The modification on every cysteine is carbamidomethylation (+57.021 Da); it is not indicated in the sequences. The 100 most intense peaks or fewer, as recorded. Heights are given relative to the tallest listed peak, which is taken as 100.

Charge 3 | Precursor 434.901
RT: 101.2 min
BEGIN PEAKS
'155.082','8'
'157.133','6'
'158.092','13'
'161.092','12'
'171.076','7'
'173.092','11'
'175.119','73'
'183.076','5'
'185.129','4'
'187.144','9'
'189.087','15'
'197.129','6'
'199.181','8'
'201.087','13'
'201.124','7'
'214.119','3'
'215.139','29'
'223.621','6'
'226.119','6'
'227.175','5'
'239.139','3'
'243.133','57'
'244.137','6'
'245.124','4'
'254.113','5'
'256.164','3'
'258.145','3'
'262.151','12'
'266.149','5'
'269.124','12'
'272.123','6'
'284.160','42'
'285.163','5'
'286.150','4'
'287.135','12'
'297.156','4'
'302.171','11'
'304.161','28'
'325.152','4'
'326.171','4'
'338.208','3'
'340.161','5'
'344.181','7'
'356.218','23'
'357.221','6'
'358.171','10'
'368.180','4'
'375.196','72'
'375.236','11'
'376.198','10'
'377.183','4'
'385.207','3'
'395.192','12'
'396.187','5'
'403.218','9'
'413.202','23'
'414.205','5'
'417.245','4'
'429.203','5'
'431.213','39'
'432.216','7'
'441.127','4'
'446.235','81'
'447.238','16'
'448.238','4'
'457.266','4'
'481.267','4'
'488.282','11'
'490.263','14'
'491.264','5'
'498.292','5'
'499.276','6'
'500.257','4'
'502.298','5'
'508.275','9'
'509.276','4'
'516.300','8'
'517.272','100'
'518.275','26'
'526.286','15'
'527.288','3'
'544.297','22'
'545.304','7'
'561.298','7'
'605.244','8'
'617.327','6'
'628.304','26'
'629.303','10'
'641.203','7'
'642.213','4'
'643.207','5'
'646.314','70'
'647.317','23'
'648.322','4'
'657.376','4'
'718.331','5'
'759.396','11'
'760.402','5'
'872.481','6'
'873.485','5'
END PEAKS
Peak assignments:
- y1-NH3, 158.09
- a2, 161.09
- b2-H2O, 171.08
- int. EA-CO, 173.09
- y1, 175.12
- int. EA-H2O, 183.08
- int. TL-CO, 187.14
- b2, 189.09
- int. TL-H2O, 197.13
- int. LI-CO, 199.18
- int. EA, 201.09
- int. AAA, 214.12
- int. TL, 215.14
- y4++, 223.62
- int. LI, 227.18
- int. LE, 243.13
- int. LE isotope, 244.14
- int. EAA-H2O, 254.11
- int. EAA, 272.12
- b3-H2O, 284.16
- b3-H2O isotope, 285.16
- y2-H2O, 286.15
- y2-NH3, 287.14
- b3, 302.17
- y2, 304.16
- int. TLE-H2O, 326.17
- int. LEL-H2O, 338.21
- int. TLE, 344.18
- int. LEL, 356.22
- int. LEL isotope, 357.22
- y3-NH3, 358.17
- y3, 375.20
- y3 isotope, 376.20
- int. IEAA, 385.21
- a4, 403.22
- b4-H2O, 413.20
- b4-H2O isotope, 414.21
- b4, 431.21
- b4 isotope, 432.22
- y4, 446.24
- y4 isotope, 447.24
- y4 2nd isotope, 448.24
- int. TLEL, 457.27
- a5, 516.30
- y5, 517.27
- y5 isotope, 518.28
- b5-H2O, 526.29
- b5-H2O isotope, 527.29
- b5, 544.30
- b5 isotope, 545.30
- y6-H2O, 628.30
- y6-H2O isotope, 629.30
- y6, 646.31
- y6 isotope, 647.32
- y6 2nd isotope, 648.32
- b6, 657.38
- y7, 759.40
- y7 isotope, 760.40
- y8, 872.48
- y8 isotope, 873.49
Suggested sequence: STLELIEAAAER
Estimated probability: 99%
Elemental formula: C55H95N15O21
Calculated monoisotopic mass: 1301.6827 Da
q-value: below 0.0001
From protein: Pyridoxal-phosphate dependent enzyme (SPOA0435, Q5LKE6)
Organism: Ruegeria pomeroyi

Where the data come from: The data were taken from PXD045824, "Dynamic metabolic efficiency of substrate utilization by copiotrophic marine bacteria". Organisms in this study: Alteromonas macleodii and Ruegeria pomeroyi DSS-3. Recorded for this sample: strain: DSS-3; material: cells; medium: acetate. Proteins were subjected to digestion with trypsin. The instrument in this experiment was Orbitrap Fusion.